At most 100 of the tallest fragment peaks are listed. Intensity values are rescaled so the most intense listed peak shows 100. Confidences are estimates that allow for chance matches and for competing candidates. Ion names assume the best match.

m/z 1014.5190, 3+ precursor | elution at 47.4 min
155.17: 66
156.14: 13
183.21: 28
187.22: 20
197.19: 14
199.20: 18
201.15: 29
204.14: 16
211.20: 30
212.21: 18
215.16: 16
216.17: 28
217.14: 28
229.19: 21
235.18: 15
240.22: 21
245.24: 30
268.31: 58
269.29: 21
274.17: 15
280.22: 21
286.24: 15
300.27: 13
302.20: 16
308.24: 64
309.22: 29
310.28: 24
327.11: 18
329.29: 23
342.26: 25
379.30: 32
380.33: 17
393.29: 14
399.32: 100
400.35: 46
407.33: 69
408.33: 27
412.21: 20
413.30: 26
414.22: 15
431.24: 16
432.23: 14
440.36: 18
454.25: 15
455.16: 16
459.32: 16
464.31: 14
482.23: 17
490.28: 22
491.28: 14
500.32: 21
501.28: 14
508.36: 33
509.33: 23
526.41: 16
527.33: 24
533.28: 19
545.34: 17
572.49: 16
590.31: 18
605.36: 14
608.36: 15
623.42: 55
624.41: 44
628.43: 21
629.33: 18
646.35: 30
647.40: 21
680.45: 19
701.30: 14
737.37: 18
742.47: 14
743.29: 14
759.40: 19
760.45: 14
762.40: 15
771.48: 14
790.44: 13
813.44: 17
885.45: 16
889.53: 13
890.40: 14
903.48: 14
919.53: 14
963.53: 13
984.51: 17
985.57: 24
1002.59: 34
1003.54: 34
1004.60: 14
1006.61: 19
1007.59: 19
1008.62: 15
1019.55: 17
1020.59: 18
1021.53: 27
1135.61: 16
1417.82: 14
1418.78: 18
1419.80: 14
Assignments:
187.22 a2
197.19 b2-H2O
215.16 b2
245.24 y2
274.17 a3
302.20 y3 or b3
399.32 y4
413.30 b4-H2O
431.24 b4
500.32 y5
628.43 b6-H2O
646.35 b6
759.40 b7
885.45 b9-H2O
903.48 b9
984.51 b10-H2O
985.57 b10-NH3
1002.59 b10
1006.61 y10
1020.59 y21++
1135.61 y11
1417.82 y15
Peptide: LTSESQISGVPPIVTDGPGAEGPHTNTPGLL [90%]
Elemental formula: C132H213N35O47
Share of listed intensity explained: 23%
Protein: Chitinase-like protein EN03 isoform X1 (LOC413324, A0A7M7IRR6)
Residues: 316-346
Taxon: Apis mellifera
Neutral mass: 3040.535 Da
Residues the ladder does not order: L1-T2, S3-E4, S5-Q6, S8-G9, P11-D16, G17-A20, G22-N26, P28-G29

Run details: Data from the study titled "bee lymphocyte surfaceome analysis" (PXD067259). The specimen is from Apis mellifera. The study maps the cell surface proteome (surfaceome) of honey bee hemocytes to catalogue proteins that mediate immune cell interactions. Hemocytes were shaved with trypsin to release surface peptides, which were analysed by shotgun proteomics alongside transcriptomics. Enzyme used for proteolysis: trypsin. Mass spectrometer Orbitrap Exploris 240, fragmentation HCD. Fragments were measured at unit resolution, so match them within 0.5 m/z.